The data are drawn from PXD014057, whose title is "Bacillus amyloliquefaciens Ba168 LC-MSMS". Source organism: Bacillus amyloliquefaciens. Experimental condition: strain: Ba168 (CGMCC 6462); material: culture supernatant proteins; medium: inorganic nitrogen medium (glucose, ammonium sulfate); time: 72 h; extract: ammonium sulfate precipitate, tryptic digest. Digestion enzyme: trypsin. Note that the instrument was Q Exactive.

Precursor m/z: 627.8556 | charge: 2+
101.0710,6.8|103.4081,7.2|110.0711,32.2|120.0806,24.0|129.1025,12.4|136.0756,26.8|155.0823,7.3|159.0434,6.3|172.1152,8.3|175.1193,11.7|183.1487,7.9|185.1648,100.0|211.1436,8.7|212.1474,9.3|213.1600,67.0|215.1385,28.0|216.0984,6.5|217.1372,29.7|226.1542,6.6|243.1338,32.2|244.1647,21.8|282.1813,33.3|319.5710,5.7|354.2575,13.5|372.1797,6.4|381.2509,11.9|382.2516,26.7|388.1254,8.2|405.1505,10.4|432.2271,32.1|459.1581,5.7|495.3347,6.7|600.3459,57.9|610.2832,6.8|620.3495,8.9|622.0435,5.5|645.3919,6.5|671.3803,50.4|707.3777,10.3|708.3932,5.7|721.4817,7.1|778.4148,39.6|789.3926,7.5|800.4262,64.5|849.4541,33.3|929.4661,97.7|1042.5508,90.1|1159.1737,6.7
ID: LVIEEAPQTVR
Reliability: 99%
Modified residues: none
Elemental formula: C55H95N15O18
Calculated monoisotopic mass: 1253.6980 Da
Error: -1.0 ppm
Cleavages seen: 6 of 10
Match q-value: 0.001
Neutral mass: 1253.697 Da
Peptide ends: one end was not made by the enzyme
Stretches of unproven order: L1-V2, P7-V10
Labelled peaks: Imm-Q 101.0710, y1 175.1193, a2 185.1648, b2 213.1600, IE-CO internal 215.1385, IE internal 243.1338, y5 600.3459, y6 671.3803, y7 800.4262, y8 929.4661, y9 1042.5508